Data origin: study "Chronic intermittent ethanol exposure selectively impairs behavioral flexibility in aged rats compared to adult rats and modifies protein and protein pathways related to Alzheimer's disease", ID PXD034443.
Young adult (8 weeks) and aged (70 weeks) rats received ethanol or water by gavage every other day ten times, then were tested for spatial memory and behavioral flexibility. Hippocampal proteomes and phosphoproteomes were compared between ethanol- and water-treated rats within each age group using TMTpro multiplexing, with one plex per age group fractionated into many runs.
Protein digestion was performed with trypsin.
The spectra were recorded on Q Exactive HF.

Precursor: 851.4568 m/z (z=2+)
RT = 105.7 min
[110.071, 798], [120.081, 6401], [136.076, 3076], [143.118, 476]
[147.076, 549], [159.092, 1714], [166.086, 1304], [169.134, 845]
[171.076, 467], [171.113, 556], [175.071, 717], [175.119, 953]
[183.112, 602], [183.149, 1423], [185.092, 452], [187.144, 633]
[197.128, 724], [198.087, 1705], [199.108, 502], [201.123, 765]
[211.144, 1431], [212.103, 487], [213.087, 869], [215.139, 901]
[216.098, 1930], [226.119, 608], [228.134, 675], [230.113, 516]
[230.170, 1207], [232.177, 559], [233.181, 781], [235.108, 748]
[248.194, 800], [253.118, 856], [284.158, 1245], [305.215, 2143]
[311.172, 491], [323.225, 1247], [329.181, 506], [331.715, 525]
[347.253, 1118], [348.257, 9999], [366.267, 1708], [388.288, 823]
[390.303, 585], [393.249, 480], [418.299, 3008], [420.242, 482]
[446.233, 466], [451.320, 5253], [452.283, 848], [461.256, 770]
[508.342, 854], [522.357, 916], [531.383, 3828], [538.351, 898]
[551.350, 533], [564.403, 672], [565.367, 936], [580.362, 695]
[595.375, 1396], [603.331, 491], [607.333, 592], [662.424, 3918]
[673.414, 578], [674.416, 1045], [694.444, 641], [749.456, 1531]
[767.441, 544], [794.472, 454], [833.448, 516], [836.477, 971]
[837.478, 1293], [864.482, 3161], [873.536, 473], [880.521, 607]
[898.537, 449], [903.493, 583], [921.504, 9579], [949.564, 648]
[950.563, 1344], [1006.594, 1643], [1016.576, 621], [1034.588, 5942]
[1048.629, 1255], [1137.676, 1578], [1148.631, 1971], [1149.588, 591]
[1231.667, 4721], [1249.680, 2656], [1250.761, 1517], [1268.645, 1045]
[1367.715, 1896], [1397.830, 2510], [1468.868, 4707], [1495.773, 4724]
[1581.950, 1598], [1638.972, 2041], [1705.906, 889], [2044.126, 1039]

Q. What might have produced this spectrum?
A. {"[TMTpro]-LLMSDGLNTLSSF": "99%"}

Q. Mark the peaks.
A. 120.08 [immonium F], 166.09 [y1+], 235.11 [y2-H2O+], 253.12 [y2+], 305.22 [intact tag], 311.17 [internal-LNT-H2O], 329.18 [internal-LNT], 390.30 [a1+], 418.30 [b1+], 531.38 [b2+], 662.42 [b3+], 749.46 [b4+], 864.48 [b5+], 903.49 [b6-H2O+], 921.50 [b6+], 1006.59 [a7+], 1016.58 [b7-H2O+], 1034.59 [b7+], 1148.63 [b8+], 1231.67 [b9-H2O+], 1249.68 [b9+]

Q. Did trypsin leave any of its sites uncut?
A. Missed sites: 0.

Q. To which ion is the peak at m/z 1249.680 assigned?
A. Ion b9+ is the peak at m/z 1249.680: the first 9 residues (LLMSDGLNT), charge 1+.

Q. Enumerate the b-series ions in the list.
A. b1, b2, b3, b4, b5, b6, b7, b8 and b9.

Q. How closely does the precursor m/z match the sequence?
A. Calculated m/z: 851.4563; error: +0.6 ppm.